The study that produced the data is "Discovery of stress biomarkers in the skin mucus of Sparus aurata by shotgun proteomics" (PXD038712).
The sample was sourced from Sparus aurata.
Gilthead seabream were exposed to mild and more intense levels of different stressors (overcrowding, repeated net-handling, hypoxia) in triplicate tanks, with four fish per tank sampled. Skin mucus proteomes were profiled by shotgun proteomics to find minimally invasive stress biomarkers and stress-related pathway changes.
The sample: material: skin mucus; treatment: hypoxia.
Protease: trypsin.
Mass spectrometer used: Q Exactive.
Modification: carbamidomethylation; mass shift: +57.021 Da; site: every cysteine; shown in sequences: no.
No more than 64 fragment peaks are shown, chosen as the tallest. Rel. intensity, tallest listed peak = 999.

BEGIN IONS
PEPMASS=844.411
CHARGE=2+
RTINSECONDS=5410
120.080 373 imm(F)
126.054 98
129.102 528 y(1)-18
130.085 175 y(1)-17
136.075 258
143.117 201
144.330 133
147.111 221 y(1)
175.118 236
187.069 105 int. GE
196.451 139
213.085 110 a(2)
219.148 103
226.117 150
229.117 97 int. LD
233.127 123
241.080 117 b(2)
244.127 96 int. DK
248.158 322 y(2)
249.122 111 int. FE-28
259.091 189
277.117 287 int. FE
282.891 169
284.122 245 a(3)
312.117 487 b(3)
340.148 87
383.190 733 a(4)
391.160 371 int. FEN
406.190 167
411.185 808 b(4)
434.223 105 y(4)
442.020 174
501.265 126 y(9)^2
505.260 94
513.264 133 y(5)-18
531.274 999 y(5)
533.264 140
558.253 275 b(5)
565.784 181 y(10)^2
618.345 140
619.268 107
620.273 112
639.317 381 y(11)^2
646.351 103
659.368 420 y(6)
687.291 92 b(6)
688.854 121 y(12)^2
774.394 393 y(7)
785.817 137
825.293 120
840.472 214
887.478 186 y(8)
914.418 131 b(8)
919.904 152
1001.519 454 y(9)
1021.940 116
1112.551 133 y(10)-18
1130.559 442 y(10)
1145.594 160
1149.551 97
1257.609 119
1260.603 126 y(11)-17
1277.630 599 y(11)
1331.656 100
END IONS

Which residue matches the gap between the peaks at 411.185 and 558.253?
Delta = 147.068; match: phenylalanine (F) (residue mass 147.068).

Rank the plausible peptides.
[Gln->pyro-Glu]-QEAVFENLDKPGETK, confident, 99%

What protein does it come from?
Sulfide:quinone oxidoreductase, mitochondrial (SQOR, A0A671WFM4), residues 329 to 343.

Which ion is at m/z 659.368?
The annotation at m/z 659.368 is y(6), which stands for the last 6 residues (KPGETK), charge 1+.

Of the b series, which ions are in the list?
b2, b3, b4, b5, b6 and b8.